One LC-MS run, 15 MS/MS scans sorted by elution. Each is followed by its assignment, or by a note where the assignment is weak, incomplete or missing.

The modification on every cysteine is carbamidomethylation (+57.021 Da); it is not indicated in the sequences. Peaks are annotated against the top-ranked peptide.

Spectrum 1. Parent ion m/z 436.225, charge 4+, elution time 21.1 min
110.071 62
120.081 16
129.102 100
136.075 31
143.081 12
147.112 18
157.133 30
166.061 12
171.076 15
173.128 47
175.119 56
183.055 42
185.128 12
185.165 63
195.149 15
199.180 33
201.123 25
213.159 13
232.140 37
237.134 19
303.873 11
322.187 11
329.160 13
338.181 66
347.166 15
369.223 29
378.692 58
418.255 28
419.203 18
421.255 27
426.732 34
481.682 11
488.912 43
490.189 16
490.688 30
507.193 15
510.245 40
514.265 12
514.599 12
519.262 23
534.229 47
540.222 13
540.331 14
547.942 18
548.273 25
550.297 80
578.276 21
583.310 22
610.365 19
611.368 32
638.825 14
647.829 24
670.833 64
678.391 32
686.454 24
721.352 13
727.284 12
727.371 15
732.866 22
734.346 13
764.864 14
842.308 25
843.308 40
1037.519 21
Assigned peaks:
mz,ion
120.081,Imm-F
175.119,y1
185.165,a2
195.149,b2-H2O
213.159,b2
322.187,y2
421.255,y3
510.245,y13+++
519.262,y9++
547.942,y14+++
548.273,y14+++ isotope
550.297,y4
583.310,y10++
638.825,y11-H2O++
647.829,y11++
678.391,y5
721.352,y12++
732.866,y13-CH4SO++
764.864,y13++
1037.519,y9
Top hit: VISM(ox)EKGGNMKEVFR as its M+1 isotope
Estimated probability: 0.99
Calculated mass: 1739.8699 Da
Bond coverage: 11 of 14
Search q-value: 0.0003
Source protein: Creatine kinase M-type (CKM, P06732)
Observed mass: 1740.871 Da (M+1 peak)
Order taken from the database: G7-M10

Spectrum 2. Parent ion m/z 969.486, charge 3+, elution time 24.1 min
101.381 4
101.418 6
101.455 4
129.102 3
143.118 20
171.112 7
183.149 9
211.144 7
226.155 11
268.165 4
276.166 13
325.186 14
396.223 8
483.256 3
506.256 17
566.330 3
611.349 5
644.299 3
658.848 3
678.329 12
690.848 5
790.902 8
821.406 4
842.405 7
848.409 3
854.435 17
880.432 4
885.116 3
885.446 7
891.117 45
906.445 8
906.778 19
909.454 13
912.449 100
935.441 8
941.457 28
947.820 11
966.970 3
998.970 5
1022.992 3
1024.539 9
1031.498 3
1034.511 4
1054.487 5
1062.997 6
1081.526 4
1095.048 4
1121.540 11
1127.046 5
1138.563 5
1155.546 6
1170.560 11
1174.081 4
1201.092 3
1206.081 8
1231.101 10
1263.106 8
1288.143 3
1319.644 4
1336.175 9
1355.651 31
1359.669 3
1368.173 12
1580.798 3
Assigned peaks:
mz,ion
143.118,a2
171.112,b2
268.165,b3
276.166,y2
325.186,int PLN
396.223,int PLNA
483.256,int PLNAS
506.256,y4
566.330,b6
611.349,int PLNASK
678.329,y12++
790.902,y14++
848.409,y7
909.454,y17-CH4SO++
912.449,y25+++
935.441,y8
941.457,y17++
947.820,precursor-CH4SO+++
966.970,y18-CH4SO++
998.970,y18++
1024.539,b10
1034.511,y9
1054.487,y19-NH3++
1062.997,y19++
1095.048,y20-CH4SO++
1121.540,y10
1127.046,y20++
1138.563,y21-CH4SO++
1170.560,y21++
1174.081,y22-CH4SO++
1206.081,y22++
1231.101,y23-CH4SO++
1263.106,y23++
1319.644,y24++
1336.175,y25-CH4SO++
1355.651,y12
1359.669,y25-NH3++
1368.173,y25++
1580.798,y14
Top hit: AVPLNASKQDGPM(ox)PKPHSVSLNDTETR as its M+1 isotope
Estimated probability: 0.95
Calculated mass: 2904.4400 Da
Bond coverage: 17 of 26
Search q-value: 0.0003
Source protein: Vesicle-associated membrane protein-associated protein A (VAPA, Q9P0L0)
Observed mass: 2905.436 Da (M+1 peak)
Order taken from the database: A1-V2, G11-M13, P14-K15, P16-H17, L21-D23, T24-E25, T26-R27

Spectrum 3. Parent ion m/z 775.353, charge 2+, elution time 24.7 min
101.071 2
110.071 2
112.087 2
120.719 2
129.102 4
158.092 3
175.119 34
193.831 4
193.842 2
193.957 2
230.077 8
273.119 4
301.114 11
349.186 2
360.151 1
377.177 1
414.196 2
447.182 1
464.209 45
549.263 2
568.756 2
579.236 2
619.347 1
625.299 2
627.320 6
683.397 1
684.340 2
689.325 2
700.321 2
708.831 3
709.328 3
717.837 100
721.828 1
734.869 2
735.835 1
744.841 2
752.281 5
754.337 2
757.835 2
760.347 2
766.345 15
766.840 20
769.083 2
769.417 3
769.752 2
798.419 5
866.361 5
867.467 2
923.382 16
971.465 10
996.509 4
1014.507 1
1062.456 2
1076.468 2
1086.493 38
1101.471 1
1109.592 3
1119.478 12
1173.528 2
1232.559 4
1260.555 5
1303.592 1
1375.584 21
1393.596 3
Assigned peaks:
mz,ion
112.087,Imm-R-NH3
158.092,y1-NH3
175.119,y1
230.077,b3
273.119,y2-NH3
301.114,b4
360.151,y3-NH3
377.177,y3
414.196,b5
447.182,y4-NH3
464.209,y4
568.756,y10++
579.236,y5
625.299,y11++
627.320,b7
684.340,b8
689.325,y13++
708.831,y14-H2O++
709.328,y14-NH3++
717.837,y14++
752.281,y6-NH3
766.345,precursor-H2O++
766.840,precursor-NH3++
866.361,y7
923.382,y8
971.465,b10
1062.456,y9-NH3
1086.493,b11
1119.478,y10-NH3
1173.528,b12
1232.559,y11-NH3
1260.555,b13
1303.592,y12-NH3
1375.584,b14
Top hit: DGGALGRGPW(kyn)DSSDR
Estimated probability: 0.90
Calculated mass: 1548.6917 Da
Bond coverage: 12 of 14
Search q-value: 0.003
Source protein: Natriuretic peptides A (NPPA, P01160)
Observed mass: 1548.691 Da
Order taken from the database: G6-R7, P9-W10

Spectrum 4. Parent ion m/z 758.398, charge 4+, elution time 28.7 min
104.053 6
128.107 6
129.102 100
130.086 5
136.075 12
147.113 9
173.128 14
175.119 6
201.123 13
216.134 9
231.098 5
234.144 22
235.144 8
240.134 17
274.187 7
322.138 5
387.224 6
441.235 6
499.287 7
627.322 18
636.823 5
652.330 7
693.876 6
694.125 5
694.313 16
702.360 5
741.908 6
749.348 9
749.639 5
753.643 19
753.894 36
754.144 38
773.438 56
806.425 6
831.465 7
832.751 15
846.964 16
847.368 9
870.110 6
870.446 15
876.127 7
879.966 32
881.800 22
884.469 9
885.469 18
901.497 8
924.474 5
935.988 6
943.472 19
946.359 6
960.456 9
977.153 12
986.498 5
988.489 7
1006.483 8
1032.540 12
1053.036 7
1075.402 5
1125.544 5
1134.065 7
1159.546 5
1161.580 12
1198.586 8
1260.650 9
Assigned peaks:
mz,ion
104.053,Imm-M
129.102,y1-H2O
130.086,y1-NH3
147.113,y1
216.134,y2-H2O
231.098,a2
234.144,y2
387.224,y7++
441.235,int PTEL
499.287,int PSVSK
627.322,b11-H2O++
652.330,b6-H2O
753.643,precursor-H2O++++
753.894,precursor-NH3++++
754.144,precursor-NH3++++ isotope
773.438,y7
879.966,y16++
881.800,y24+++
884.469,y8-NH3
885.469,b8
901.497,y8
1032.540,y9
1125.544,b10-H2O
1161.580,y10
1260.650,y11
Top hit: EEKPSVSKEEKPSVSKVEMQPTELVSK as its M+1 isotope
Estimated probability: 0.90
Calculated mass: 3028.5638 Da
Bond coverage: 10 of 26
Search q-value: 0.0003
Source protein: Band 4.1-like protein 2 (EPB41L2, O43491)
Observed mass: 3029.563 Da (M+1 peak)
Order taken from the database: E1-K3, P4-K8, E9-K11, P12-K16, P21-V25

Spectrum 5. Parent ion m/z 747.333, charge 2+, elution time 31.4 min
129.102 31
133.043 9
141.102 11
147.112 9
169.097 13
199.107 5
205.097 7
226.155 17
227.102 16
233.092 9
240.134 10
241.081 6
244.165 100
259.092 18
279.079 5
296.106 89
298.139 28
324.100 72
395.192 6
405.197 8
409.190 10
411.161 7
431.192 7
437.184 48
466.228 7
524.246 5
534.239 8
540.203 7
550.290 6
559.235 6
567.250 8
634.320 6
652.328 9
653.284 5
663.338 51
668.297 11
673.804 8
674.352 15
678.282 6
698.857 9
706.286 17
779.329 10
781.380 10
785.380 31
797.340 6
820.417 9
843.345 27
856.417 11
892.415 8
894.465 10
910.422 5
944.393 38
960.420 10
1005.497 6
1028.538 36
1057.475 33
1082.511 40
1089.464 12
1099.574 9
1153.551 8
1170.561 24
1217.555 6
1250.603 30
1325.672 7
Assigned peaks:
mz,ion
133.043,a1
259.092,y2-H2O
296.106,a2
324.100,b2
405.197,y3
409.190,a3
411.161,int THGD
437.184,b3
534.239,y4
673.804,b11++
706.286,y6
843.345,y7
944.393,y8
960.420,b8
1057.475,y9
1089.464,b9
1170.561,y10
1217.555,b10
Top hit: CYIITHGDEKEE
Estimated probability: 0.99
Calculated mass: 1492.6504 Da
Bond coverage: 9 of 11
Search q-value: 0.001
Source protein: Myosin regulatory light chain 2, atrial isoform (MYL7, Q01449)
Observed mass: 1492.651 Da
Order taken from the database: C1-Y2, G7-D8

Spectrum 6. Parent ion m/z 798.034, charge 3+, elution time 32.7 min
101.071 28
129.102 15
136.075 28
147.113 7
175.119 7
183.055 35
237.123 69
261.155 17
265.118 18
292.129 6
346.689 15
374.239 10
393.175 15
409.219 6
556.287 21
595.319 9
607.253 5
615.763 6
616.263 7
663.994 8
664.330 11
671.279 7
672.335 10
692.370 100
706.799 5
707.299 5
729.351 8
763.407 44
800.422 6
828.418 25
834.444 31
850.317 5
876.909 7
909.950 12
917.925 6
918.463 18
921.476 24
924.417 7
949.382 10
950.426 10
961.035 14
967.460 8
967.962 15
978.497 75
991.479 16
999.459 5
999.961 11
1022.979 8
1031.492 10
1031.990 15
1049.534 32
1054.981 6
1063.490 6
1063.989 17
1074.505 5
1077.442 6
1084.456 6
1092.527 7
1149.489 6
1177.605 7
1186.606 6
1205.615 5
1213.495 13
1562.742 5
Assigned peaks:
mz,ion
101.071,Imm-Q
136.075,Imm-Y
175.119,y1
237.123,a2
265.118,b2
292.129,int YQ
346.689,y6++
393.175,b3
409.219,y3
595.319,y5
607.253,b9++
671.279,b10++
692.370,y6
706.799,b11++
707.299,b11++ isotope
763.407,y7
834.444,y8
921.476,y9
924.417,b7
967.460,y18-CH4SO++
967.962,y18-CH4SO++ isotope
978.497,y10
999.459,y18++
999.961,y18++ isotope
1031.492,y19-CH4SO++
1031.990,y19-CH4SO++ isotope
1049.534,y11
1054.981,y19-NH3++
1063.490,y19++
1063.989,y19++ isotope
1084.456,b8
1149.489,b9-CH4SO
1213.495,b9
Top hit: TYQVM(ox)RECEQAGSAAPSVFSR as its M+2 isotope
Estimated probability: 0.99
Calculated mass: 2389.0791 Da
Bond coverage: 14 of 20
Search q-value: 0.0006
Source protein: Musculoskeletal embryonic nuclear protein 1 (MUSTN1, Q8IVN3)
Observed mass: 2391.080 Da (M+2 peak)
Order taken from the database: T1-Y2, V4-E7, S17-V18, F19-S20

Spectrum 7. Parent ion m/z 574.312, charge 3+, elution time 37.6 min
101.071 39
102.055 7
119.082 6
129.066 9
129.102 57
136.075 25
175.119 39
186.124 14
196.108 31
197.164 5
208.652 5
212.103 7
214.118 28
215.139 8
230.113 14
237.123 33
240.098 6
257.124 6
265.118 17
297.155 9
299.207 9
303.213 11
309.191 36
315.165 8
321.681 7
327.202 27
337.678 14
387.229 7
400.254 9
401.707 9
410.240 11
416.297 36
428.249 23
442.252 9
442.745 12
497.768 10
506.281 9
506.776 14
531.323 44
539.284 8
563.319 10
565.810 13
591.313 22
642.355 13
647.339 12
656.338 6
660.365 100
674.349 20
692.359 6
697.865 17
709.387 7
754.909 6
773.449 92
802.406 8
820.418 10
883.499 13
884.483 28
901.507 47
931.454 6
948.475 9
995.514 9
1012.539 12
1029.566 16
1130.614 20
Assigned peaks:
mz,ion
101.071,Imm-Q
102.055,Imm-E
136.075,Imm-Y
175.119,y1
186.124,a2
196.108,b2-H2O
208.652,y3++
212.103,int TQ-H2O
214.118,b2
215.139,int LT
230.113,int TQ
237.123,int TY-CO
257.124,int QQ
265.118,int TY
299.207,a3
303.213,y2
309.191,b3-H2O
321.681,y5-H2O++
327.202,b3
337.678,b6-H2O++
387.229,y6++
400.254,a4
401.707,b7-H2O++
410.240,b4-H2O
416.297,y3
428.249,b4
442.252,y7-H2O++
442.745,y7-NH3++
506.281,y8-H2O++
506.776,y8-NH3++
531.323,y4
563.319,a5
565.810,y9++
591.313,b5
642.355,y5-H2O
647.339,y10++
660.365,y5
674.349,b6-H2O
692.359,b6
697.865,y11++
773.449,y6
802.406,b7-H2O
820.418,b7
883.499,y7-H2O
884.483,y7-NH3
901.507,y7
931.454,b8-NH3
948.475,b8
1012.539,y8-NH3
1029.566,y8
1130.614,y9
Top hit: (fo)-GKLTYTQQLEDLKR
Estimated probability: 0.90
Calculated mass: 1719.9155 Da
Bond coverage: 12 of 13
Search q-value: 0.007
Source protein: Myosin-7 (MYH7, P12883)
Observed mass: 1719.914 Da
Order taken from the database: G1-K2

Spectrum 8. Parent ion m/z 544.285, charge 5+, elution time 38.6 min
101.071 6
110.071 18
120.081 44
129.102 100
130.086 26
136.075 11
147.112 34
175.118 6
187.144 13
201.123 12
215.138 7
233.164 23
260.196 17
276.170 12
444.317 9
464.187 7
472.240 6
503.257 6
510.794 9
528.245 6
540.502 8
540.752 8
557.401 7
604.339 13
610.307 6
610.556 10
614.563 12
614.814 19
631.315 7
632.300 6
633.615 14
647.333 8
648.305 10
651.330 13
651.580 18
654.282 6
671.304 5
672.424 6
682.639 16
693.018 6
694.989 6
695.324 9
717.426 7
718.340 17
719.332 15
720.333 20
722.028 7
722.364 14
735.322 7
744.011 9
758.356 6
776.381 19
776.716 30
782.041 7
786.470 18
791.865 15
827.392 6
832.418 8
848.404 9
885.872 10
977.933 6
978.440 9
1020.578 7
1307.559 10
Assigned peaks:
mz,ion
110.071,Imm-H
120.081,Imm-F
129.102,y1-H2O
130.086,y1-NH3
136.075,Imm-Y
147.112,y1
187.144,y3++
233.164,a2
260.196,y2
276.170,int FK
444.317,y4
464.187,int PHND
510.794,y9++
528.245,b12+++
557.401,y5
647.333,y16+++
648.305,int PHNDIA
672.424,y6
693.018,y17+++
718.340,b11-H2O++
720.333,b17+++
722.028,y18+++
722.364,y18+++ isotope
776.381,y19+++
776.716,y19+++ isotope
786.470,y7
791.865,b12++
848.404,b13++
1020.578,y9
Top hit: IFKYSHYNERDEIPHNDIALLK as its M+2 isotope
Estimated probability: 0.99
Calculated mass: 2714.3816 Da
Bond coverage: 13 of 21
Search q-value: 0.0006
Source protein: Factor VII-activating protease (HABP2, Q14520)
Observed mass: 2716.389 Da (M+2 peak)
Order taken from the database: I1-K3, Y7-E12, P14-H15

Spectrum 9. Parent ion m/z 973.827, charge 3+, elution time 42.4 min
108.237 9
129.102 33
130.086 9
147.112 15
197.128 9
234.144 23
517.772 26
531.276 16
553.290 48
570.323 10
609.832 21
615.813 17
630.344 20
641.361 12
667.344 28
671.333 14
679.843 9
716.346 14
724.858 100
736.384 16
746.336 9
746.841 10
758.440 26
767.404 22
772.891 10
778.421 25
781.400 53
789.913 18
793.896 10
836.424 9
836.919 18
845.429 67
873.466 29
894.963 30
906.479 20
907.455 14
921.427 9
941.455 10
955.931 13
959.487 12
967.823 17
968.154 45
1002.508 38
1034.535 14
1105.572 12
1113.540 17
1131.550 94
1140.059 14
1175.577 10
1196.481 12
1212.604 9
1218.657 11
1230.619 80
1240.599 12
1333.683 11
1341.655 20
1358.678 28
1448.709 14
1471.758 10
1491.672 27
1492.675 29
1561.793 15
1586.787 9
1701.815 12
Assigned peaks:
mz,ion
129.102,y1-H2O
130.086,y1-NH3
147.112,y1
234.144,y2
517.772,b9++
531.276,y5
553.290,b10++
570.323,b5
609.832,b11++
615.813,y11++
630.344,y6
641.361,b6
667.344,b12++
671.333,y12-NH3++
679.843,y12++
716.346,b13-NH3++
724.858,b13++
736.384,y13++
758.440,y7
772.891,b14-NH3++
778.421,b7
781.400,b14++
793.896,y14++
836.424,b15-H2O++
836.919,b15-NH3++
845.429,b15++
873.466,y8
894.963,b16++
906.479,b8
907.455,y24+++
959.487,b17++
967.823,precursor-H2O+++
968.154,precursor-NH3+++
1002.508,y9
1034.535,b9
1105.572,b10
1113.540,y10-H2O
1131.550,y10
1140.059,y20++
1175.577,y21++
1212.604,y11-H2O
1218.657,b11
1230.619,y11
1333.683,b12
1341.655,y12-NH3
1358.678,y12
1448.709,b13
1471.758,y13
1561.793,b14
1586.787,y14
1701.815,y15
Top hit: KALQEAHQQALDDLQVEEDKVN(-nh3)SLSK
Estimated probability: 0.70
Observed mass: 2918.459 Da

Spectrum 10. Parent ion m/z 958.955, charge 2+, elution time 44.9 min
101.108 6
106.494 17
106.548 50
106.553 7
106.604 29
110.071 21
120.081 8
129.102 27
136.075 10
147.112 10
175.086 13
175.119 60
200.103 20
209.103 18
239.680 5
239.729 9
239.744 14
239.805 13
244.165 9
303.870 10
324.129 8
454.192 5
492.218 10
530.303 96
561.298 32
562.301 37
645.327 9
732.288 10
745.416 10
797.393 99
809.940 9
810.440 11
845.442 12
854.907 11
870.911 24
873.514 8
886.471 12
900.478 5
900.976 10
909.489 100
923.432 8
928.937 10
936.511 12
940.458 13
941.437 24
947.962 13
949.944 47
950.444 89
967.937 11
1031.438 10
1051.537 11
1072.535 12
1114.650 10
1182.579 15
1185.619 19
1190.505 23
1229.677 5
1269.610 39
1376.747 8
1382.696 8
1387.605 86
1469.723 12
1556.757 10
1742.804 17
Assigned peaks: none made
Top hit: no peptide assigned
Observed mass: 1915.895 Da

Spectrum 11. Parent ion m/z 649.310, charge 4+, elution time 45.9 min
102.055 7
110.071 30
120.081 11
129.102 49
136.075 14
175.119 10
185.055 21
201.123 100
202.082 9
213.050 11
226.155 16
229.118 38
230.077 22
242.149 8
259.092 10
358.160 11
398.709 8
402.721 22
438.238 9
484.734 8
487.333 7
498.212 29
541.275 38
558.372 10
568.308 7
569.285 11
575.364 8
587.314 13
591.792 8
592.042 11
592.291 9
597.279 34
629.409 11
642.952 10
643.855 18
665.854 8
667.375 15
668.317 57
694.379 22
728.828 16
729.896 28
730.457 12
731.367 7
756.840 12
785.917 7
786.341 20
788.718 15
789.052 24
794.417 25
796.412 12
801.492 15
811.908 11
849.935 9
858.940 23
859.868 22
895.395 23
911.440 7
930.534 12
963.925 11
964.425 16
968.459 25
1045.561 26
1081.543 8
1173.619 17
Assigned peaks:
mz,ion
102.055,Imm-E
110.071,Imm-H
120.081,Imm-F
136.075,Imm-Y
175.119,y1
201.123,int DL-CO
202.082,a2
213.050,b2-NH3
226.155,int PK
229.118,int DL
230.077,b2
358.160,int EDL
398.709,y6++
402.721,b7++
438.238,b8++
484.734,y8++
498.212,y3
541.275,y9++
568.308,b5
569.285,b10++
575.364,int PKIVH
591.792,y20++++
592.042,y20++++ isotope
592.291,y20++++ 2nd isotope
597.279,y4
642.952,y16+++
667.375,b6
668.317,y5
728.828,y12++
756.840,b13++
786.341,y13++
788.718,y20+++
789.052,y20+++ isotope
796.412,y6
895.395,y15++
911.440,y7
963.925,y16++
964.425,y16++ isotope
968.459,y8
1081.543,y9
Top hit: DNPKIVHAFDMEDLGDKAVYCR as its M+1 isotope
Estimated probability: 0.99
Calculated mass: 2592.2101 Da
Bond coverage: 15 of 21
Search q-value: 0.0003
Source protein: CDGSH iron-sulfur domain-containing protein 1 (CISD1, Q9NZ45)
Observed mass: 2593.211 Da (M+1 peak)
Order taken from the database: D1-N2, P3-I5, M11-D13, Y20-C21

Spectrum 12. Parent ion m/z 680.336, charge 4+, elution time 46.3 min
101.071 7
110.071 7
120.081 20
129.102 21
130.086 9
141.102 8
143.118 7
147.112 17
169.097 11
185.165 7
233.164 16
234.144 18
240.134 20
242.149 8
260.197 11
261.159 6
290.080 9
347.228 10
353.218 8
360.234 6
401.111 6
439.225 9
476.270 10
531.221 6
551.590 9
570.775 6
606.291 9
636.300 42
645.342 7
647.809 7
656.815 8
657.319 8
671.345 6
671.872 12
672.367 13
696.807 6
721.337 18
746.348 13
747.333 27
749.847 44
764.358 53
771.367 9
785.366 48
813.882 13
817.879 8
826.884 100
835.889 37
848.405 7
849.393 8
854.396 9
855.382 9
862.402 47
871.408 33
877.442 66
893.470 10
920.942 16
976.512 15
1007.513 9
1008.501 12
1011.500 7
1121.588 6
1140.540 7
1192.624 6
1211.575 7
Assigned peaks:
mz,ion
101.071,Imm-Q
110.071,Imm-H
120.081,Imm-F
129.102,y1-H2O
130.086,y1-NH3
147.112,y1
233.164,a2
234.144,y2
242.149,int LQ
261.159,b2
290.080,int CE
347.228,y3
439.225,y7++
476.270,y4
531.221,int LQCE
570.775,b9++
606.291,b10++
636.300,y5
647.809,b11-H2O++
656.815,b11++
657.319,b11++ isotope
721.337,b12++
746.348,y6-H2O
747.333,y6-NH3
749.847,b13++
764.358,y6
785.366,b14++
826.884,b15-H2O++
835.889,b15++
862.402,b16-H2O++
871.408,b16++
877.442,y7
920.942,b17++
976.512,y8
1011.500,b8
1140.540,b9
1211.575,b10
Top hit: FIEDVRNHEATEGATAVLQCELSK as its M+1 isotope
Estimated probability: 0.99
Calculated mass: 2716.3126 Da
Bond coverage: 17 of 23
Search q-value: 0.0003
Observed mass: 2717.315 Da (M+1 peak)
Order taken from the database: F1-I2, E3-H8

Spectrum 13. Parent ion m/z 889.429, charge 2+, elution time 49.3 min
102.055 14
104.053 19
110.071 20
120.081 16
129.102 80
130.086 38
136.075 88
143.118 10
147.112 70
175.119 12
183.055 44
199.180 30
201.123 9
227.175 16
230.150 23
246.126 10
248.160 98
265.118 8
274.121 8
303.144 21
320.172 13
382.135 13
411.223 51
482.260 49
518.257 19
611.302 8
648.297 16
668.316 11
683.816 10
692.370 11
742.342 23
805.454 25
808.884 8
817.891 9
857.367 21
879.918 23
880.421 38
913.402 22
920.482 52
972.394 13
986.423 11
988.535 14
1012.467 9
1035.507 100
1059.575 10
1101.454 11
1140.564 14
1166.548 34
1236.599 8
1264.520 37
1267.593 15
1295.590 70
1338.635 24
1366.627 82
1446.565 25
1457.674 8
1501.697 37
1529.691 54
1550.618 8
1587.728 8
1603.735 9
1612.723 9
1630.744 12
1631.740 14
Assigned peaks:
mz,ion
102.055,Imm-E
104.053,Imm-M
129.102,y1-H2O
130.086,y1-NH3
136.075,Imm-Y
147.112,y1
201.123,int IS
230.150,y2-H2O
248.160,y2
265.118,int YT
303.144,b2-NH3
320.172,b2
411.223,y3
482.260,y4
518.257,b9++
611.302,y5
648.297,b11++
683.816,b12++
692.370,b6
742.342,y6
805.454,b7
857.367,y7
879.918,precursor-H2O++
880.421,precursor-H2O++ isotope
920.482,b8
972.394,y8
1035.507,b9
1166.548,b10
1267.593,a11
1295.590,b11
1338.635,a12
1366.627,b12
1457.674,y13
1501.697,a13
1529.691,b13
1612.723,b14-H2O
1630.744,b14
1631.740,b14 isotope
Top hit: YRISTAIDDMEAYTK as its M+1 isotope
Estimated probability: 0.99
Calculated mass: 1775.8400 Da
Bond coverage: 10 of 14
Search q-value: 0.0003
Source protein: Deoxynucleoside triphosphate triphosphohydrolase SAMHD1 (SAMHD1, Q9Y3Z3)
Observed mass: 1776.843 Da (M+1 peak)
Order taken from the database: Y1-R2, I3-A6

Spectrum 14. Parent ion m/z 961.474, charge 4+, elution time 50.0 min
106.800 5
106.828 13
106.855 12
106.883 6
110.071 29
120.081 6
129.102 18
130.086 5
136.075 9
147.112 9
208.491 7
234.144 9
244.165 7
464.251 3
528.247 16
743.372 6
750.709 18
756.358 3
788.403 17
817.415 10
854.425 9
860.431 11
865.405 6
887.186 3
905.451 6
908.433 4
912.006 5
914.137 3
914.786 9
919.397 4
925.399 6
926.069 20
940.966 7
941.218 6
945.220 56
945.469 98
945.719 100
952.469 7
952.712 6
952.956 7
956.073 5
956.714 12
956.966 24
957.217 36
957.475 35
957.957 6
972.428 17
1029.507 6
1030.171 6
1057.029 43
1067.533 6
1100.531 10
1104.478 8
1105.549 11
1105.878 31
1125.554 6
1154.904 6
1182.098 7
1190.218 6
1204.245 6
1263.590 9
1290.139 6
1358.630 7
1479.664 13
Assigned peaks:
mz,ion
110.071,Imm-H
120.081,Imm-F
129.102,y1-H2O
130.086,y1-NH3
136.075,Imm-Y
147.112,y1
234.144,y2
464.251,y4-CH4SO
528.247,y4
743.372,b12++
750.709,b19+++
756.358,y6
788.403,b20+++
817.415,b21+++
860.431,b22+++
865.405,y14++
908.433,y8-CH4SO
914.786,b23+++
945.220,precursor-CH4SO++++
945.469,precursor-CH4SO++++ isotope
945.719,precursor-CH4SO++++ 2nd isotope
956.714,precursor-H2O++++
956.966,precursor-NH3++++
957.217,precursor-NH3++++ isotope
957.475,b24+++
972.428,y8
1029.507,b26+++
1057.029,b18++
1100.531,y9
1105.549,b28+++
1105.878,b28+++ isotope
1125.554,b19++
1182.098,b20++
1263.590,y10
1290.139,b22++
1479.664,y12
Top hit: IMAEREDEELLRPVTTTQHLSEYKSELDFM(ox)SK as its M+1 isotope
Estimated probability: 0.90
Calculated mass: 3840.8550 Da
Bond coverage: 12 of 31
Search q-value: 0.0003
Source protein: Titin (TTN, Q8WZ42)
Observed mass: 3841.867 Da (M+1 peak)
Order taken from the database: I1-R12, P13-Q18, S25-E26, L27-D28, F29-M30

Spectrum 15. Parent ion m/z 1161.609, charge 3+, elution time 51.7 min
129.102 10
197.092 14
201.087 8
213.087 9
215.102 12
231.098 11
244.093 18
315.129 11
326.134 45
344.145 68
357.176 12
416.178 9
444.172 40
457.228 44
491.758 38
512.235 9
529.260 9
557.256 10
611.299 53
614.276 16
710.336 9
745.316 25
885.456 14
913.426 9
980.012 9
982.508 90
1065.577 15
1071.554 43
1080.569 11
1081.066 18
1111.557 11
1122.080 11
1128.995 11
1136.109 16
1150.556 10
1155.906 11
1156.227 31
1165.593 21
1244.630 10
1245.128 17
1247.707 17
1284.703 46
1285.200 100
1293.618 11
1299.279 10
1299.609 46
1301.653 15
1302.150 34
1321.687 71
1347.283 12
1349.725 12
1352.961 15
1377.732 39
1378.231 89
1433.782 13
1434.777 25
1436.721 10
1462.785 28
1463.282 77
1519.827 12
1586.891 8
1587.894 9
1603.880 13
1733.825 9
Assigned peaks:
mz,ion
201.087,b2
315.129,b3
357.176,int NEI
416.178,a4
444.172,b4
491.758,y9++
529.260,a5
557.256,b5
614.276,b6
710.336,b7-NH3
885.456,y8
913.426,b9
982.508,y9
1071.554,b21-H2O++
1080.569,b21++
1081.066,b21++ isotope
1111.557,y10
1136.109,y21++
1284.703,y24++
1285.200,y24++ isotope
1321.687,y12
1377.732,y26++
1378.231,y26++ isotope
1436.721,y13
1462.785,y28++
1463.282,y28++ isotope
Top hit: AENEIGIGEPSLPSRPVVAKDPIEPPGPPTNFR as its M+2 isotope
Estimated probability: 0.90
Calculated mass: 3479.8049 Da
Bond coverage: 13 of 32
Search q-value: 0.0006
Source protein: Titin (TTN, Q8WZ42)
Observed mass: 3481.805 Da (M+2 peak)
Order taken from the database: A1-E2, G8-E9, P10-L12, P13-K20, P22-I23, P26-R33

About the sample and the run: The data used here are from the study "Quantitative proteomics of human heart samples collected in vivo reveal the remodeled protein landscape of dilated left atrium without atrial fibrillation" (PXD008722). This one is from Homo sapiens. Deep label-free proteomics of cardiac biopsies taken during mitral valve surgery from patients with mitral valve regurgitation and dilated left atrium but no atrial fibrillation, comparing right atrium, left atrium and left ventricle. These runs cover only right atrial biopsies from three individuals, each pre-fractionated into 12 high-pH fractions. Sample conditions: material: right atrium biopsy; clinical group: mitral valve regurgitation; fraction: 3. The protease used was trypsin. Mass spectrometer Q Exactive, fragmentation HCD.